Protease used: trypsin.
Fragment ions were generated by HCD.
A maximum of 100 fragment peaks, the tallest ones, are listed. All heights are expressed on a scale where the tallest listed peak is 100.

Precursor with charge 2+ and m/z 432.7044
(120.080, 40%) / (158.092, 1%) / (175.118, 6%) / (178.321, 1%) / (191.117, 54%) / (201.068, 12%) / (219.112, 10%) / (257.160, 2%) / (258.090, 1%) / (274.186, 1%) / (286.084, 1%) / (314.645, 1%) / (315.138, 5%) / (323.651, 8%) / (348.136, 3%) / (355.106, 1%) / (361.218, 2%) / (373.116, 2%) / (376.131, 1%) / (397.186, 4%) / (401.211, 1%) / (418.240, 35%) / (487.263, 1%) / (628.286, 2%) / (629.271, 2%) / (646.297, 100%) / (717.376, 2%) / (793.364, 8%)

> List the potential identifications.
AFC[Nethylmaleimide]GSVR
Assignment confidence: firm
Runners-up: none found

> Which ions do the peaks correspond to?
175.118 = y1; 274.186 = y2; 361.218 = y3; 418.240 = y4; 646.297 = y5; 323.651 = y5^2; 793.364 = y6; 397.186 = y6^2; 219.112 = b2; 158.092 = y1-17; 257.160 = y2-17; 401.211 = y4-17; 628.286 = y5-18; 629.271 = y5-17; 314.645 = y5-18^2; 315.138 = y5-17^2; 191.117 = a2; 258.090 = C[Nethylmaleimide]G-28 internal; 286.084 = C[Nethylmaleimide]G internal; 348.136 = FC[Nethylmaleimide]-28 internal; 355.106 = C[Nethylmaleimide]GS-18 internal; 373.116 = C[Nethylmaleimide]GS internal; 376.131 = FC[Nethylmaleimide] internal; 120.080 = Imm-F

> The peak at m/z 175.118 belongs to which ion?
m/z 175.118 corresponds to y1, i.e. the last residue (R), charge 1+.

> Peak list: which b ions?
b2.

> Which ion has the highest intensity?
Ion y5 is the peak at m/z 646.297: the last 5 residues (CGSVR), charge 1+.

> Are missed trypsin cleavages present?
No, none.